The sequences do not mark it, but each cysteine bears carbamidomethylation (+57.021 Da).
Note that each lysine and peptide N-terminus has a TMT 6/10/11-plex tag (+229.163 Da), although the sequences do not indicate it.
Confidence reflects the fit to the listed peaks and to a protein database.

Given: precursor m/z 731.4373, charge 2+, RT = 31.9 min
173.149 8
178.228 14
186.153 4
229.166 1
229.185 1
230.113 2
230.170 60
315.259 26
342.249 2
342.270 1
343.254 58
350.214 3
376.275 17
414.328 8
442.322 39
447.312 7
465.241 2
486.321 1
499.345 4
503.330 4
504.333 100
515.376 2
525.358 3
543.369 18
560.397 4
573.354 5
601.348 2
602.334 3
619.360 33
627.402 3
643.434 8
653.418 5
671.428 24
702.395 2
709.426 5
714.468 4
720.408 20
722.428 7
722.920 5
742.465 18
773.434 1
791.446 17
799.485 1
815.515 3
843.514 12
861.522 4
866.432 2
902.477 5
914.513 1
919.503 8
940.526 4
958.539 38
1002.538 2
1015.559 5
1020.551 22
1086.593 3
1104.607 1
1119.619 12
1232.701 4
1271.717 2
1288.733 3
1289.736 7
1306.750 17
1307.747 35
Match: LVTQATN(deam)GAK 99%
Modifications: deamidation on N7
Calculated mass: 1460.8604 Da
Matched intensity: 81%
Backbone bonds with an ion: 9 of 9
From protein: Spermatogenesis-associated protein 20 (Spata20, Q6T393)
Residues: 531-540
Species: Rattus norvegicus
Precursor neutral mass: 1460.860 Da
Residues whose order the peaks leave open: none
Fragment assignments: 230.113 TQ internal; 230.170 intact tag; 315.259 a1; 343.254 b1; 376.275 y1; 414.328 a2; 442.322 b2; 447.312 y2; 486.321 y3-H2O; 504.333 y3; 515.376 a3; 525.358 b3-H2O; 543.369 b3; 601.348 y4-H2O; 602.334 y4-NH3; 619.360 y4; 643.434 a4; 653.418 b4-H2O; 671.428 b4; 702.395 y5-H2O; 714.468 a5; 720.408 y5; 722.428 parent-H2O^2; 722.920 parent-NH3^2; 742.465 b5; 773.434 y6-H2O; 791.446 y6; 815.515 a6; 843.514 b6; 902.477 y7-NH3; 919.503 y7; 940.526 b7-H2O; 958.539 b7; 1002.538 y8-H2O; 1015.559 b8; 1020.551 y8; 1086.593 b9; 1119.619 y9

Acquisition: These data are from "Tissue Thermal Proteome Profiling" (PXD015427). The material is from Rattus norvegicus. The protease here was trypsin. Measured on Q Exactive (HCD).